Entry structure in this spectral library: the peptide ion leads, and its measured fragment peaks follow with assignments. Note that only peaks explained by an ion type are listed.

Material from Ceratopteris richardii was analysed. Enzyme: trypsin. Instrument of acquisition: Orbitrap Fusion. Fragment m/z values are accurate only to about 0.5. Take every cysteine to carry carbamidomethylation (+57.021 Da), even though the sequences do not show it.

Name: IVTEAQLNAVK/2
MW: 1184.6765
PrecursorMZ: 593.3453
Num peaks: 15
213.05 88 b2
431.23 76 y4
443.23 86 b4
487.41 264 y9 2+
514.07 67 b5
544.17 109 y5
584.22 999 p-H2O 2+
672.13 137 y6
673.10 55 y6 M+1
743.20 184 y7
744.26 60 y7 M+1
755.25 94 b7
872.20 64 y8
973.31 643 y9
974.30 268 y9 M+1
Confidence: very high

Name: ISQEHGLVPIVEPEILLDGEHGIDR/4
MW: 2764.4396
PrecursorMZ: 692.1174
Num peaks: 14
432.90 30 b8 2+
488.70 91 y13 3+
537.95 54 b10 2+
587.37 44 b11 2+
619.34 23 y11 2+
634.91 999 y17 3+
651.98 106 b12 2+
732.50 227 y13 2+
796.99 70 y14 2+
846.55 155 y15 2+
864.43 251 b8
865.37 121 b8 M+1
903.07 37 y16 2+
951.65 360 y17 2+
Confidence: very high